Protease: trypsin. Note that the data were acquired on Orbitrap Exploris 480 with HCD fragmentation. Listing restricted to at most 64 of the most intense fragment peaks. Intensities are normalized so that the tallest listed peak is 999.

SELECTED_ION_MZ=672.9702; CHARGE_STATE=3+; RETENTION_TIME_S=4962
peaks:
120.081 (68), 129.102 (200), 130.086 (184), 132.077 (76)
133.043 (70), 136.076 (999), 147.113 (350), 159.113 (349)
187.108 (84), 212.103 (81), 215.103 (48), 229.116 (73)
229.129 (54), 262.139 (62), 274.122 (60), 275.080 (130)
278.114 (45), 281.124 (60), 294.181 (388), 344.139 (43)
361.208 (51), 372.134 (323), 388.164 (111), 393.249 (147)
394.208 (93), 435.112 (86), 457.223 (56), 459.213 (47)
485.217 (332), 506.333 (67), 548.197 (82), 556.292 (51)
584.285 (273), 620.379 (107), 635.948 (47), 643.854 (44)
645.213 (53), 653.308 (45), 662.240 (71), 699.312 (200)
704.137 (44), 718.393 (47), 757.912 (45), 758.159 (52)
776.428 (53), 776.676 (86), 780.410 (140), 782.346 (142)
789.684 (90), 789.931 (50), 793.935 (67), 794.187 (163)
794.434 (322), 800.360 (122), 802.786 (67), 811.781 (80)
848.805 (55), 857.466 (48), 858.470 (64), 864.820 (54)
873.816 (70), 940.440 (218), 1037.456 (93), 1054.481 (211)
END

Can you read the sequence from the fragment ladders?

The precursor is at m/z 672.9702, its charge is 3+, and its neutral mass is 2015.889 Da.

Beginning at water plus a proton (19.018), read the y ions from the C-terminus:
y1 147.113: +128.095 = K
y2 294.181: +147.068 = F
y3 393.249: +99.068 = V
y4 506.333: +113.084 = L/I
y5 620.379: +114.046 = N
y6 780.410: +160.031 = C(+57.02)
y7 940.440: +160.030 = C(+57.02)
y8 1054.481: +114.041 = N
Delta mass, final y ion to intact peptide (MH+): 962.42 = an open gap

In the b series, reading runs from the N-terminus and begins at a proton (1.007):
b2 212.103: +211.096 = a gap that fits N + P (order open)
b3 372.134: +160.031 = C(+57.02)
b4 485.217: +113.083 = L/I
b5 584.285: +99.068 = V
b6 699.312: +115.027 = D
b7 800.360: +101.048 = T

The complement of y 1054.481 lies 163.06 from b 800.360: Y

Sequence with mass gaps: (211.096 Da)C[+57.0215]LVDTYNC[+57.0215]C[+57.0215]NLVFK. Leu and Ile weigh the same, so both are written L.

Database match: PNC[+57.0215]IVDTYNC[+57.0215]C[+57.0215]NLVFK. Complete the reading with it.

Gap 211.096 -> PN (211.096)
Whole peptide: calculated 2015.890 Da, measured 2015.889.

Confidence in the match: firm
Interpreted peaks: 136.08 Imm-Y; 294.18 y2; 147.11 y1; 485.22 b4; 372.13 b3; 584.29 b5; 940.44 y7; 1054.48 y8; 129.10 y1-18; 699.31 b6; 130.09 y1-17; 393.25 y3; 782.35 b7-18; 780.41 y6; 275.08 internal NC[+57.0215]; 800.36 b7; 388.16 internal NC[+57.0215]I; 620.38 y5; 1037.46 y8-17; 435.11 internal NC[+57.0215]C[+57.0215]; 187.11 internal VD-28; 548.20 internal C[+57.0215]C[+57.0215]NL; 212.10 b2; 133.04 Imm-C(cam); 120.08 Imm-F; 506.33 y4; 274.12 internal C[+57.0215]I; 457.22 a4; 556.29 a5; 215.10 internal VD; 278.11 internal YN; 344.14 a3